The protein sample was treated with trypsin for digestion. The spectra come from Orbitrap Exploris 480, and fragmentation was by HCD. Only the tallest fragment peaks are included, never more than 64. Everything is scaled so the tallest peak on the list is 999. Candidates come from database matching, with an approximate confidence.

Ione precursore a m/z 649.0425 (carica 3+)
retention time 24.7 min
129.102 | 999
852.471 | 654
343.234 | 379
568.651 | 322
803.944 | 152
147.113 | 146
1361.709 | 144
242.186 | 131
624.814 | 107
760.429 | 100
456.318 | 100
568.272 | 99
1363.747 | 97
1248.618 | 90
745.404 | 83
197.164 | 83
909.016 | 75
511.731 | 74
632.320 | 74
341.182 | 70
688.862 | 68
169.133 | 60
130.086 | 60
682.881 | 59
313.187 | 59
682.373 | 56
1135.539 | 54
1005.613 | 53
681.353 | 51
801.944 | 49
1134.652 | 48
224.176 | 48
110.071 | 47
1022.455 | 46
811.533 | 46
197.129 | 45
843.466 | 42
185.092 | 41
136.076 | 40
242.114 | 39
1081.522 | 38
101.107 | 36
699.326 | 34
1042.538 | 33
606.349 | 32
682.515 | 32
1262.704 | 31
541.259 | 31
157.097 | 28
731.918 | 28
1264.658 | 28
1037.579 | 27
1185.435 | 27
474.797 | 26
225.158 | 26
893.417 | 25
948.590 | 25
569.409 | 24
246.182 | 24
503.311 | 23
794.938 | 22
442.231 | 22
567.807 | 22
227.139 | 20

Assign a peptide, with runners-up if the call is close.
KLPSGVTQEGHEIILPVK
Certainty: confident

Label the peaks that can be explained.
y1-H2O	129.102
y16^2+	852.471
y3	343.234
y16^3+	568.651
y15^2+	803.944
y1	147.113
b2	242.186
y14^2+	760.429
y4	456.318
y12	1363.747
b14^2+	745.404
y17^2+	909.016
b12^2+	632.320
int. PSGV	341.182
b13^2+	688.862
int. PV-CO	169.133
y1-NH3	130.086
y9	1005.613
b15^2+	801.944
y10	1134.652
b2-H2O	224.176
H immonium	110.071
y7	811.533
int. PV	197.129
y16-H2O^2+	843.466
int. PS	185.092
int. PSG	242.114
a1	101.107
y11	1262.704
int. GV	157.097
y13^2+	731.918
y8^2+	474.797
b2-NH3	225.158
y8	948.590
y2	246.182
y9^2+	503.311
y15-H2O^2+	794.938
int. PSGVT	442.231